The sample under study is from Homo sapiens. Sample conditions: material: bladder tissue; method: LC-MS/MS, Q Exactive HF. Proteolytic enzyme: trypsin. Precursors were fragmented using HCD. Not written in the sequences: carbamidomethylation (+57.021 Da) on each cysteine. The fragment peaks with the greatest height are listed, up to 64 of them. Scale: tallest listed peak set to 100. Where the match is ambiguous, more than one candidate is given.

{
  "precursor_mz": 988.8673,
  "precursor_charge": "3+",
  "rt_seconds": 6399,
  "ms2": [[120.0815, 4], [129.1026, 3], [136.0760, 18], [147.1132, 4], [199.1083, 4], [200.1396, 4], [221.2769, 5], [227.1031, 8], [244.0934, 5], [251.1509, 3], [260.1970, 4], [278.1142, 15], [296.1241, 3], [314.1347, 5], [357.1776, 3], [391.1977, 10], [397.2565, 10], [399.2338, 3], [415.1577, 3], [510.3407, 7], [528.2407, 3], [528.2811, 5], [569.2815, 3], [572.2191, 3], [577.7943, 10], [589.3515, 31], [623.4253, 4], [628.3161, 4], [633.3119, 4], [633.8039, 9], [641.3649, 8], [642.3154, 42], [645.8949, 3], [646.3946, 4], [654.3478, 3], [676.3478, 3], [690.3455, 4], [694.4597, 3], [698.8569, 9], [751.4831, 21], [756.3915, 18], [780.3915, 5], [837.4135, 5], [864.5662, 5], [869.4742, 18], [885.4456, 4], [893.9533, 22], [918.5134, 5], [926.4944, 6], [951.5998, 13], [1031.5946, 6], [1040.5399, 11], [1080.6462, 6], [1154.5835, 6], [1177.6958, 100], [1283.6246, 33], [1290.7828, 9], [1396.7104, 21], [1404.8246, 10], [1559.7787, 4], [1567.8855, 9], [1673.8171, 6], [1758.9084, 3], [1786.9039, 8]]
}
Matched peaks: 147.1132 is y1, 260.1970 is y2, 397.2565 is y3, 510.3407 is y4, 623.4253 is y5, 694.4597 is y6, 751.4831 is y7, 864.5662 is y8, 951.5998 is y9, 1080.6462 is y10, 1177.6958 is y11, 589.3515 is y11++, 1290.7828 is y12, 645.8949 is y12++, 1404.8246 is y13, 1567.8855 is y14, 399.2338 is b3, 528.2811 is b4, 641.3649 is b5, 756.3915 is b6, 869.4742 is b7, 926.4944 is b8, 1040.5399 is b9, 1154.5835 is b10, 577.7943 is b10++, 1283.6246 is b11, 642.3154 is b11++, 1396.7104 is b12, 698.8569 is b12++, 1559.7787 is b13, 780.3915 is b13++, 1673.8171 is b14, 837.4135 is b14++, 1786.9039 is b15, 893.9533 is b15++, 129.1026 is y1-H2O, 569.2815 is b10-NH3++, 633.3119 is b11-H2O++, 633.8039 is b11-NH3++, 690.3455 is b12-NH3++, 885.4456 is b15-NH3++, 1758.9084 is a15, 199.1083 is int. PE-CO, 227.1031 is int. PE, 244.0934 is int. NE, 251.1509 is int. LH, 278.1142 is int. YN, 296.1241 is int. PES-H2O, 314.1347 is int. PES, 357.1776 is int. NEI, 391.1977 is int. IYN, 415.1577 is int. GNNE, 136.0760 is imm(Y), 646.3946 is y12++ iso1
Peptide: RLEELDLGNNEIYNLPESIGALLHLK at M+1 (90%)
Elemental formula: C132H215N35O42 | Explained intensity: 94% | Bonds covered: 23 of 25 | Species: Homo sapiens | Measured neutral mass: 2963.580 Da (M+1 peak)